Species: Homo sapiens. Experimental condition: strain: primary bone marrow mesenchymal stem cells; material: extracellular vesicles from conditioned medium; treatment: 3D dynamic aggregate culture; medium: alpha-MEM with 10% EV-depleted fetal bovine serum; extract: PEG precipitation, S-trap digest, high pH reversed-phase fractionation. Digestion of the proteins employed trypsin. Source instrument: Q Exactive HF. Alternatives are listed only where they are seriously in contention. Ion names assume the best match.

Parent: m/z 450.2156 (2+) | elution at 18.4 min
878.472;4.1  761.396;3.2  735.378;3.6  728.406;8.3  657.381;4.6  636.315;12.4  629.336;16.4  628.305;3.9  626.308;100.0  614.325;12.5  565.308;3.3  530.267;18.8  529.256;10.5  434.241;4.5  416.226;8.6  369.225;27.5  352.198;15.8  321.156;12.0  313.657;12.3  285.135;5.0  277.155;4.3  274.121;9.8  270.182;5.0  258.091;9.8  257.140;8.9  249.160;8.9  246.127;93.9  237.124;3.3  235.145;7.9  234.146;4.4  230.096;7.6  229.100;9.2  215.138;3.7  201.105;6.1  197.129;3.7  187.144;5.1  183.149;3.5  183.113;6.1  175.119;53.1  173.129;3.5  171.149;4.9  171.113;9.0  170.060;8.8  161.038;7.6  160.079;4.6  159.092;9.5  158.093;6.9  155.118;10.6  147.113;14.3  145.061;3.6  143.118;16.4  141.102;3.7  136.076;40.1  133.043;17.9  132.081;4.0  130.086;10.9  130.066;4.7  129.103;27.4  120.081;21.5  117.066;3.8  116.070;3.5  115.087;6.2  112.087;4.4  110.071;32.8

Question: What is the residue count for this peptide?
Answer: Residues: 7.

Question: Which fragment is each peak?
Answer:
R-NH3 immonium: 112.087
a(1): 133.043
y(1)-NH3: 158.093
y(1): 175.119
int PC[+57.0215]-CO: 230.096
a(2): 246.127
int PC[+57.0215]: 258.091
b(2): 274.121
y(5)^2+: 313.657
y(3)-NH3: 352.198
y(3): 369.225
y(4): 529.256
y(5): 626.308

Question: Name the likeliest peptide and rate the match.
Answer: C[+57.0215]LPC[+57.0215]PPR
Confidence in the match: 0.90
Not ruled out: none